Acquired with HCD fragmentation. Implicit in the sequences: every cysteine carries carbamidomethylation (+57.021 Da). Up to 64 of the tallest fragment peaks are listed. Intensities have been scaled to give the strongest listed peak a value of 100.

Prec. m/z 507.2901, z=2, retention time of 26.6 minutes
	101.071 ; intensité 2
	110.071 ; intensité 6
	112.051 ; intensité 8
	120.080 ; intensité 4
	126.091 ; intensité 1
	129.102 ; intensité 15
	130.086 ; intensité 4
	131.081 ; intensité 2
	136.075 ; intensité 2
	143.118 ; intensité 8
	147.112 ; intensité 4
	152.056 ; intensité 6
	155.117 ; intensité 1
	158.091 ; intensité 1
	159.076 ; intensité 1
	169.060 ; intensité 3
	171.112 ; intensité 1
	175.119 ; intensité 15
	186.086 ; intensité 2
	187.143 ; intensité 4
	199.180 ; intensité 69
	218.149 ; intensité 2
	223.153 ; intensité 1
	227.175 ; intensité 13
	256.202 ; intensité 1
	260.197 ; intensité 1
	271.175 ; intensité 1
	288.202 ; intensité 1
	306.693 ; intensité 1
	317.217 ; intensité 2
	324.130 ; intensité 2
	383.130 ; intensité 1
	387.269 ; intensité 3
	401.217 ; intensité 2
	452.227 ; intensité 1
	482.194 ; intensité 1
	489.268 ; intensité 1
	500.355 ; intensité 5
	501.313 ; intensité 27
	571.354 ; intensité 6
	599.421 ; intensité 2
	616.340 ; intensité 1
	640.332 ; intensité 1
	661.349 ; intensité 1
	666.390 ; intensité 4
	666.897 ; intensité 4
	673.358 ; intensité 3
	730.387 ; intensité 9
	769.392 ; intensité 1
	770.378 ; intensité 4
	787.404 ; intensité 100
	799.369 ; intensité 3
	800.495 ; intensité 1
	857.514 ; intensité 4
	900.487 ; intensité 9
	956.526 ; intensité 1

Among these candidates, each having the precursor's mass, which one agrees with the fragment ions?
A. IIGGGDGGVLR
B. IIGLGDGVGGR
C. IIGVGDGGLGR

IIGGGDGGVLR, listed as A. Per candidate, the matched b and y ions number 10 for A, 5 for B and 5 for C.

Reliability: 99%
Peak assignments: {"143.118": "internal IG-CO", "158.091": "y1-NH3", "171.112": "internal IG", "175.119": "y1", "199.180": "a2", "227.175": "b2", "256.202": "a3", "271.175": "y2-NH3", "288.202": "y2", "387.269": "y3", "501.313": "y5", "616.340": "y6", "673.358": "y7", "730.387": "y8", "769.392": "y9-H2O", "770.378": "y9-NH3", "787.404": "y9", "900.487": "y10"}